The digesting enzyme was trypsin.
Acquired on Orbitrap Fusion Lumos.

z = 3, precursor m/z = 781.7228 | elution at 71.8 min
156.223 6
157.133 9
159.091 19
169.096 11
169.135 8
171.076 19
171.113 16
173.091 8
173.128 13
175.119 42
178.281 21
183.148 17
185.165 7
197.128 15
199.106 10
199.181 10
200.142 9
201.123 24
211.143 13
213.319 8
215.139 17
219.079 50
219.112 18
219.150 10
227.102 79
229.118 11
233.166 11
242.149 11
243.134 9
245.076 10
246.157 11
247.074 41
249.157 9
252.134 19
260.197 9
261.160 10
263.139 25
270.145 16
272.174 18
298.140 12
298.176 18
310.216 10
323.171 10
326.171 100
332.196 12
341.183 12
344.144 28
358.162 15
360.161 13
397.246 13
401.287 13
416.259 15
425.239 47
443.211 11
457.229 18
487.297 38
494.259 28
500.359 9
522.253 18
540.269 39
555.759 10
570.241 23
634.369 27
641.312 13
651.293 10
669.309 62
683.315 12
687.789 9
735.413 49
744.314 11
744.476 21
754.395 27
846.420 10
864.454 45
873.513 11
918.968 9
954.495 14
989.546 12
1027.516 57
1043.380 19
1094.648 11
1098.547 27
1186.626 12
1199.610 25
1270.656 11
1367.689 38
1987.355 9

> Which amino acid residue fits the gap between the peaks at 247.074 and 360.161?
A gap of 113.087 fits leucine or isoleucine (L/I), residue mass 113.084.

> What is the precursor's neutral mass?
Take the m/z, subtract 1.00728, multiply what remains by 3, and you get 2342.147 Da.

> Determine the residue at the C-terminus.
The residue is arginine (R).

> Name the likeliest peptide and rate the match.
DMIDSLSLTPATAYETFAAVAR
Confidence in the match: confident, 99%
Other candidates: none found

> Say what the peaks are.
y1 = 175.119, a2 = 219.079, int(AAV) = 242.149, y2 = 246.157, b2 = 247.074, int(TPA-H2O) = 252.134, int(TPA) = 270.145, int(PATA) = 341.183, b3 = 360.161, y4 = 416.259, y5 = 487.297, y6 = 634.369, y7 = 735.413, b7-H2O = 744.314, y8 = 864.454, y9 = 1027.516, y10 = 1098.547, y11 = 1199.610, y12 = 1270.656, y13 = 1367.689

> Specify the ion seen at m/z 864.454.
m/z 864.454 corresponds to y8, i.e. the last 8 residues (ETFAAVAR), charge 1+.